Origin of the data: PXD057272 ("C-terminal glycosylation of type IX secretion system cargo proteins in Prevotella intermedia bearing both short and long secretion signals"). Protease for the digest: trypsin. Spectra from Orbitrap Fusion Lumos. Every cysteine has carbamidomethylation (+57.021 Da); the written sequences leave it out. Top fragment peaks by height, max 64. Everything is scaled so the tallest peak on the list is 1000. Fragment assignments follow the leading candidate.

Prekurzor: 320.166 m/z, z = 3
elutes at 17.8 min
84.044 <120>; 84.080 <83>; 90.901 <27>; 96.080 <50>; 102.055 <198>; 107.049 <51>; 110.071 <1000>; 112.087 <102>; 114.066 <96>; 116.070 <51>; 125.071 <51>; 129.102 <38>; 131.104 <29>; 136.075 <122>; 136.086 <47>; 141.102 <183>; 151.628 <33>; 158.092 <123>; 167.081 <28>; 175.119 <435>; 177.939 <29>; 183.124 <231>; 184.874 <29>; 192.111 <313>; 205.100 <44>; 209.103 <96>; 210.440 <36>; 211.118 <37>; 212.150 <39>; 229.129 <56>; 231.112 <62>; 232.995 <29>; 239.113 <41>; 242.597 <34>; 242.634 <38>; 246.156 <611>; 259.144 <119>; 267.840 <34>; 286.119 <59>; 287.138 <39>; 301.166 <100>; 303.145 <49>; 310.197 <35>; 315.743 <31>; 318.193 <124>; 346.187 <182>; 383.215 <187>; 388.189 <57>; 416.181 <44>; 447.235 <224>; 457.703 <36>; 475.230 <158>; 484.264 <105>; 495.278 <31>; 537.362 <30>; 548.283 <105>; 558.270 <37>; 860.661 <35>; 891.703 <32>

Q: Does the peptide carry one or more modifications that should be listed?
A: Yes, the peptide bears an acetaldehyde adduct on the N-terminus.

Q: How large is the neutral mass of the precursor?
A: 957.476 Da, the result of (m/z minus 1.00728) times 3.

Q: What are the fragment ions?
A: 175.119 is y1 +R, 246.156 is y2 +A, 383.215 is y3 +H, 192.111 is y3 2+, 484.264 is y4 +T, 242.634 is y4 2+, 183.124 is b1 +[+26.0157]-R, 346.187 is b2 +Y, 475.230 is b3 +E, 158.092 is y1-NH3, 229.129 is y2-NH3, 558.270 is b4-H2O, 318.193 is a2, 447.235 is a3, 209.103 is HA internal, 211.118 is TH-CO internal, 239.113 is TH internal, 84.044 is imm E-H2O, 102.055 is imm E, 110.071 is imm H, 112.087 is imm R-NH3, 136.075 is imm Y

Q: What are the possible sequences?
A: [+26.0157]-RYETHAR (fairly confident)

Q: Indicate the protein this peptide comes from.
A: DUF5689 domain-containing protein (CTM53_00355, A0AAJ3VDA0), residues 339 to 345 (other genes whose proteins hold it: 13).

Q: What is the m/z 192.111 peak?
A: Peak at m/z 192.111, assigned y3 2+: the last 3 residues (HAR), charge 2+.

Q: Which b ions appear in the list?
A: b1, b2 and b3.